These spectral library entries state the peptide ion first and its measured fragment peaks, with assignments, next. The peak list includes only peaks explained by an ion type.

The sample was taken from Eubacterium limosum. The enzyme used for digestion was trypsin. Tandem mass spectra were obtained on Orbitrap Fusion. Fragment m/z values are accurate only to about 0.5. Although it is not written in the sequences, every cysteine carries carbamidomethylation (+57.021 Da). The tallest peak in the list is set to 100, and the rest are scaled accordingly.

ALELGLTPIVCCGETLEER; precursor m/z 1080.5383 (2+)
- 433.34, 3 "y3"
- 466.35, 2 "b5-H2O"
- 484.28, 2 "b5"
- 569.51, 4 "a6"
- 597.36, 6 "b6"
- 598.46, 3 "b6 13C"
- 647.44, 5 "y5"
- 670.43, 4 "a7"
- 680.40, 15 "b7-H2O"
- 698.48, 24 "b7"
- 699.51, 5 "b7 13C"
- 782.61, 5 "y13++"
- 833.49, 2 "y7"
- 890.61, 2 "b9-H2O"
- 908.63, 4 "b9"
- 909.65, 2 "b9 13C"
- 924.21, 11 "y16++"
- 993.62, 4 "y8"
- 994.60, 2 "y8 13C"
- 1007.67, 12 "b10"
- 1008.73, 4 "b10 13C"
- 1071.86, 18 "precursor-H2O++"
- 1153.54, 25 "y9"
- 1154.52, 13 "y9 13C"
- 1252.57, 16 "y10"
- 1253.55, 8 "y10 13C"
- 1445.73, 2 "y12-NH3"
- 1462.76, 100 "y12"
- 1463.76, 77 "y12 13C"
- 1513.80, 3 "b14"
- 1514.78, 2 "b14 13C"
- 1563.78, 28 "y13"
- 1564.84, 20 "y13 13C"
- 1676.82, 3 "y14"
- 1727.96, 5 "b16"
- 1728.96, 3 "b16 13C"
- 1733.95, 6 "y15"
- 1734.84, 5 "y15 13C"
- 1856.92, 2 "b17"
- 1857.92, 2 "b17 13C"
- 1986.03, 3 "b18"
How sure: almost certain

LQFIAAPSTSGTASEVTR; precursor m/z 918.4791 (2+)
- 372.16, 2 "b3-NH3"
- 389.19, 4 "b3"
- 545.32, 2 "a5"
- 591.22, 3 "y5"
- 616.31, 3 "a6"
- 627.34, 4 "b6-NH3"
- 644.38, 27 "b6"
- 798.09, 9 "y16++"
- 820.45, 5 "y8"
- 907.25, 5 "y9"
- 1016.57, 3 "b10"
- 1174.61, 4 "b12"
- 1192.51, 100 "y12"
- 1193.49, 43 "y12 13C"
- 1263.55, 30 "y13"
- 1264.52, 14 "y13 13C"
- 1334.55, 19 "y14"
- 1335.52, 9 "y14 13C"
- 1447.64, 6 "y15"
- 1448.73, 3 "y15 13C"
- 1461.53, 2 "b15"
- 1594.79, 3 "y16"
How sure: almost certain

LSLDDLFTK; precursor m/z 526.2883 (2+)
- 173.05, 8 "a2"
- 201.14, 24 "b2"
- 248.18, 5 "y2"
- 296.11, 10 "b3-H2O"
- 395.20, 10 "y3"
- 396.07, 1 "y3 13C"
- 426.31, 19 "y7++"
- 429.27, 10 "b4"
- 508.26, 9 "y4"
- 509.19, 4 "y4 13C"
- 517.44, 75 "precursor-H2O++"
- 544.22, 2 "b5"
- 623.25, 11 "y5"
- 624.39, 4 "y5 13C"
- 639.32, 3 "b6-H2O"
- 738.32, 40 "y6"
- 739.33, 14 "y6 13C"
- 786.36, 2 "b7-H2O"
- 787.48, 1 "b7-H2O 13C"
- 804.39, 2 "b7"
- 833.46, 4 "y7-H2O"
- 851.39, 100 "y7"
- 852.35, 48 "y7 13C"
- 905.41, 2 "b8"
- 920.45, 5 "y8-H2O"
- 921.29, 2 "y8-H2O 13C"
- 938.44, 25 "y8"
- 939.48, 11 "y8 13C"
How sure: almost certain

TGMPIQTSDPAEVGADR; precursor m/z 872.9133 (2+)
- 361.26, 4 "y3"
- 418.35, 15 "y4"
- 500.32, 9 "b5"
- 517.38, 15 "y5"
- 610.44, 6 "b6-H2O"
- 699.45, 14 "y7-H2O"
- 728.53, 100 "y14++"
- 794.11, 29 "y15++"
- 814.45, 35 "y8"
- 864.14, 33 "precursor-H2O++"
- 929.57, 11 "y9"
- 998.50, 5 "y10-H2O"
- 1016.49, 20 "y10"
- 1028.51, 4 "b10"
- 1117.59, 29 "y11"
- 1210.62, 6 "b12-H2O"
- 1228.61, 17 "b12"
- 1229.80, 4 "b12 13C"
- 1245.74, 10 "y12"
- 1327.83, 10 "b13"
- 1328.65, 4 "b13 13C"
- 1358.65, 4 "y13"
How sure: almost certain

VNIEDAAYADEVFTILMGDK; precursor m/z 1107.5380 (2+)
- 563.33, 29 "y5"
- 676.30, 10 "y6"
- 696.28, 14 "b7-NH3"
- 777.39, 42 "y7"
- 778.42, 10 "y7 13C"
- 859.31, 11 "b8-NH3"
- 876.43, 32 "b8"
- 924.43, 48 "y8"
- 947.37, 18 "b9"
- 1001.21, 16 "y18++"
- 1152.60, 9 "y10"
- 1267.55, 46 "y11"
- 1268.57, 23 "y11 13C"
- 1290.45, 12 "b12"
- 1291.41, 9 "b12 13C"
- 1338.71, 58 "y12"
- 1437.46, 22 "b13"
- 1501.64, 100 "y13"
- 1502.63, 35 "y13 13C"
- 1572.70, 34 "y14"
- 1573.75, 17 "y14 13C"
- 1643.84, 12 "y15"
- 1644.77, 15 "y15 13C"
- 1651.75, 15 "b15"
- 1758.69, 12 "y16"
- 1759.74, 15 "y16 13C"
- 1895.77, 9 "b17"
How sure: almost certain